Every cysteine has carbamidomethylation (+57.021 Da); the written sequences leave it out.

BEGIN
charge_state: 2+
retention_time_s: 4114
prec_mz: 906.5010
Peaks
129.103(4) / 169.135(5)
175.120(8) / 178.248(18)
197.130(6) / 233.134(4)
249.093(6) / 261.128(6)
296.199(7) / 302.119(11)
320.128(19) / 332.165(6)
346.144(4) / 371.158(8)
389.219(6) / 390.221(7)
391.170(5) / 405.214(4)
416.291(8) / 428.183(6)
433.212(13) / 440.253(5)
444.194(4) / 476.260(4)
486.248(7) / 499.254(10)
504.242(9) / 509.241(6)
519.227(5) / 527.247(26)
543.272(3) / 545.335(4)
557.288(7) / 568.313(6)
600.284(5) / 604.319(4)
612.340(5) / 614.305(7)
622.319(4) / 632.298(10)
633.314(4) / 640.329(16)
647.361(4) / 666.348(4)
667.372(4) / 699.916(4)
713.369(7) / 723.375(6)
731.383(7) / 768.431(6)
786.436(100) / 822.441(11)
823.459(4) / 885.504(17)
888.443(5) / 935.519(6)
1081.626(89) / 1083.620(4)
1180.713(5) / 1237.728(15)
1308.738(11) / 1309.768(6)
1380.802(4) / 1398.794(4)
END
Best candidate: ATM[+15.9949]IAAGVPVVPGSEGVIK (0.99)
Modifications: oxidation on M3 | Theoretical neutral mass: 1810.9863 Da | Matched intensity: 69% | Bond coverage: 10 of 18 | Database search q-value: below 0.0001
Matched peaks: 129.103 is y1-H2O, 169.135 is VP-CO internal, 197.130 is VP internal, 233.134 is M[+15.9949]I-CO internal, 249.093 is TM[+15.9949] internal, 261.128 is M[+15.9949]I internal, 296.199 is VPV internal, 302.119 is b3-H2O, 320.128 is b3, 332.165 is M[+15.9949]IA internal, 371.158 is PGSE internal, 405.214 is a4, 416.291 is y4, 433.212 is b4, 440.253 is b5-CH4SO, 486.248 is b5-H2O, 504.242 is b5, 527.247 is PGSEGV internal, 545.335 is y5, 568.313 is b7-CH4SO, 614.305 is b7-H2O, 632.298 is b7, 713.369 is b8-H2O, 731.383 is b8, 768.431 is y8-H2O, 786.436 is y8, 885.504 is y9, 1081.626 is y11, 1180.713 is y12, 1237.728 is y13, 1308.738 is y14

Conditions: Derived from Moorella thermoacetica ATCC 39073. The peptides result from digestion with trypsin. Spectra were recorded on Orbitrap Fusion Lumos using HCD fragmentation.